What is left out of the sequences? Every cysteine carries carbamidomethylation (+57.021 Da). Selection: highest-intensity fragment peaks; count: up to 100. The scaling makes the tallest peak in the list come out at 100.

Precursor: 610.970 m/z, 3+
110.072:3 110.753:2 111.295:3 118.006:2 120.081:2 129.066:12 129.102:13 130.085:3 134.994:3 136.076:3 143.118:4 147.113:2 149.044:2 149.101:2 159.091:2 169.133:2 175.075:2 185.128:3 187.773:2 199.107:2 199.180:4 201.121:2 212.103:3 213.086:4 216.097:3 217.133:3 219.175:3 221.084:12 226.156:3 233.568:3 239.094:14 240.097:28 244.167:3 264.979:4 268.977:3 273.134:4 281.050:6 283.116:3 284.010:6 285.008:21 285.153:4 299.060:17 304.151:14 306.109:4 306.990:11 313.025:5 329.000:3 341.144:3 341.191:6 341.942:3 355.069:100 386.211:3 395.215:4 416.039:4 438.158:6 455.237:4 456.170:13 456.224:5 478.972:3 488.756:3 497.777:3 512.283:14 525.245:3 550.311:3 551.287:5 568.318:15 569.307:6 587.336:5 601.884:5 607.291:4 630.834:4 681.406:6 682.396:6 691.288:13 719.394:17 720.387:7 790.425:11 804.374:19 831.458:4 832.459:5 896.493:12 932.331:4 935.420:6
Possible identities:
1. KEDSSSGLMNTLLNGHK - 99%
Elemental formula: C75H127N23O28S
Intensity explained: 18%
Cleavages seen: 8 of 16
Protein: SWI/SNF-related matrix-associated actin-dependent regulator of chromatin subfamily E member 1-related (HMG20B, Q9P0W2)
Neutral mass: 1829.888 Da
Matched peaks:
110.072: immonium H
129.102: y1-18
130.085: y1-17
147.113: y1
341.191: y3
455.237: y4
551.287: y5-17
568.318: y5
681.406: y6
691.288: b7
804.374: b8
896.493: y8
935.420: b9

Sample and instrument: The specimen is from Homo sapiens. Enzymatic digestion was performed using trypsin. Method used for fragmentation: HCD.